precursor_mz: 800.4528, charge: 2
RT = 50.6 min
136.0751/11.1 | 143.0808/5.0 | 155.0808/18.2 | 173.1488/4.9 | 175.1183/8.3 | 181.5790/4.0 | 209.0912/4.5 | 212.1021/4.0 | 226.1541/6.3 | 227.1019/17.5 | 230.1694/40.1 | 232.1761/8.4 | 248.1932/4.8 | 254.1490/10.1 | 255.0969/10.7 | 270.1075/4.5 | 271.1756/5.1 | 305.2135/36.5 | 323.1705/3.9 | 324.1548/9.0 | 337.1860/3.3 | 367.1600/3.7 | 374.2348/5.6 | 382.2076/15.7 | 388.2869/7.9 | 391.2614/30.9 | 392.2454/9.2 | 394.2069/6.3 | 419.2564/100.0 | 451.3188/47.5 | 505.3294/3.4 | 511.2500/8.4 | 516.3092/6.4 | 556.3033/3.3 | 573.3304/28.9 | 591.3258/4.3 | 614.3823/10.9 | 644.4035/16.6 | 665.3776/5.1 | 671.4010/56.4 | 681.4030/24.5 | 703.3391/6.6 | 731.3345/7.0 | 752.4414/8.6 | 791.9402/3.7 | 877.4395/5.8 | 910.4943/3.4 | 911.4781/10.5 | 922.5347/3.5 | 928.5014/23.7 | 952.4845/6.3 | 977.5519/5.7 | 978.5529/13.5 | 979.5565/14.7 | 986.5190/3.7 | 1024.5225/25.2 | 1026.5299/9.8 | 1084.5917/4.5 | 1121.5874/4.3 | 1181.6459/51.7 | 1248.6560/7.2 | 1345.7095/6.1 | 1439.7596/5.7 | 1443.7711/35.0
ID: (+304.21)-NPGVQEGYK(+304.21)
Probability correct: 99%
Mods: a TMTpro tag on the N-terminus and a TMTpro tag on K9; Elemental formula: C59[13C]14H116N14[15N]4O21; Monoisotopic mass: 1598.8914 Da; Explained intensity: 54%; Protein match: Bifunctional phosphoribosylaminoimidazole carboxylase/phosphoribosylaminoimidazole succinocarboxamide synthetase (Paics, Q9DCL9); Residues: 112-120; Order not shown by the fragments: Q5-E6
Labelled peaks:
m/z 451.32: y1
m/z 614.38: y2
m/z 671.40: y3
m/z 928.50: y5
m/z 1084.59: y7
m/z 1181.65: y8
m/z 591.33: y8^2
m/z 419.26: b1
m/z 516.31: b2
m/z 573.33: b3
m/z 986.52: b7
m/z 910.49: y5-H2O
m/z 556.30: b3-NH3
m/z 391.26: a1
m/z 791.94: p-NH3^2
m/z 155.08: internal-PG
m/z 254.15: internal-PGV
m/z 382.21: internal-PGVQ
m/z 511.25: internal-PGVQE
m/z 136.08: imm. Y
m/z 305.21: cleaved tag

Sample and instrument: Sample origin: Mus musculus. The sample: material: chondrocytes; extract: total protein (unenriched); fraction: 02. Protein cleavage by trypsin. Measured on Orbitrap Fusion Lumos.